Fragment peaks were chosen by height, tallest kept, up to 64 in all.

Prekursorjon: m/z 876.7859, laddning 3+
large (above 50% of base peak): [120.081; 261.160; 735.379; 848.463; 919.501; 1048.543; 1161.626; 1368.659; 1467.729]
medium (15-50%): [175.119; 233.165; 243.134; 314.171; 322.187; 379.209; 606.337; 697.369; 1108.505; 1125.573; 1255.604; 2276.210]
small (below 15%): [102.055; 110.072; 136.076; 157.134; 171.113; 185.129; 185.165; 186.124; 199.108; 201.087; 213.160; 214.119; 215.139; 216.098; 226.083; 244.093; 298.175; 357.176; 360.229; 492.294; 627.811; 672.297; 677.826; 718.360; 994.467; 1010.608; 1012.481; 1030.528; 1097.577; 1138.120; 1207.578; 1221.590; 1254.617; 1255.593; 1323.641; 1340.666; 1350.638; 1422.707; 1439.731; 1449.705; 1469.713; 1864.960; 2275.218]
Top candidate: IFVEAHPW(diox)IENVLEAIENLGFR
Conf.: probable
Modified residues: dioxidation on W8
Chemical formula: C122H182N30O35
Monoisotopic mass: 2627.3384 Da
Precursor error: -1.0 ppm
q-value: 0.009
Protein match: Sporulation-control protein spo0M (spo0M, P71088)
Location: 132-153
Peak identities: imm E at 102.055, imm H at 110.072, imm F at 120.081, int. AI-CO at 157.134, int. LG at 171.113, y1 at 175.119, int. AI at 185.129, int. VL-CO at 185.165, int. NV-CO at 186.124, int. EA at 201.087, int. VL at 213.160, int. NV at 214.119, int. IE-CO at 215.139, int. EN-CO at 216.098, int. EN-H2O at 226.083, a2 at 233.165, int. IE at 243.134, int. EN at 244.093, b2 at 261.160, int. LEA at 314.171, y2 at 322.187, int. IEN at 357.176, b3 at 360.229, y3 at 379.209, y4 at 492.294, y5 at 606.337, b10++ at 627.811, int. PW(diox)IEN at 672.297, b6 at 697.369, y6 at 735.379, y7 at 848.463, y8 at 919.501, b8 at 1012.481, y9-H2O at 1030.528, y9 at 1048.543, a9 at 1097.577, b9 at 1125.573, y10 at 1161.626, b10 at 1254.617, a11 at 1340.666, b11-H2O at 1350.638, b11 at 1368.659, a12 at 1439.731, b12-H2O at 1449.705, b12 at 1467.729

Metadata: Derived from Bacillus subtilis subsp. subtilis str. 168. Digestion was done with trypsin. MS used: Q Exactive.